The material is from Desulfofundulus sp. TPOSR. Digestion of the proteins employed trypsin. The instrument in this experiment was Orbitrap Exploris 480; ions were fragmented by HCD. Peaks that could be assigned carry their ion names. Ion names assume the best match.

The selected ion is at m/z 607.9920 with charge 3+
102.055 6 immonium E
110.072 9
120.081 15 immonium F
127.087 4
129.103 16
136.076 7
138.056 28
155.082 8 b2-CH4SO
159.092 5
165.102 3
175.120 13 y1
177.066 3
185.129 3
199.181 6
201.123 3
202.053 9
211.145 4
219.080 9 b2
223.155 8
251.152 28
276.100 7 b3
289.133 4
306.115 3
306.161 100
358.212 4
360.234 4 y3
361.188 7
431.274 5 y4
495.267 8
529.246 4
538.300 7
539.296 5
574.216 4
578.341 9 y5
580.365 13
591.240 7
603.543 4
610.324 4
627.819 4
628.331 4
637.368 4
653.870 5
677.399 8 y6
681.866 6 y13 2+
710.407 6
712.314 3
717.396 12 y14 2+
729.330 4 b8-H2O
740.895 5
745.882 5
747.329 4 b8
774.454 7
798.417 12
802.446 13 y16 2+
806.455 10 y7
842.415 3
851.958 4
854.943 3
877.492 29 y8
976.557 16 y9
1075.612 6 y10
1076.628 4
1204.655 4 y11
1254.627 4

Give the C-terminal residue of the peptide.
Arginine (R)

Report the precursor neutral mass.
1820.954 Da = 3 × (m/z − 1.00728).

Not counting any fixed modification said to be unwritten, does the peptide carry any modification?
Yes, the peptide has oxidation on M2.

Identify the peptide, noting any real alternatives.
AM(ox)GLAGTEVVAEVFAGKR
Assignment confidence: almost certain
Lower-ranked matches: n/a

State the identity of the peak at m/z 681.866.
m/z 681.866 represents y13 2+, namely the last 13 residues (GTEVVAEVFAGKR), charge 2+.

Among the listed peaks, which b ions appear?
b2, b3 and b8.

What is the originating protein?
Nicotinate phosphoribosyltransferase (SAMN02745219_02873, A0A1M6KG07, Desulfofundulus thermosubterraneus), residues 51 to 68.

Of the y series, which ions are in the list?
y1, y3, y4, y5, y6, y7, y8, y9, y10, y11, y13, y14 and y16.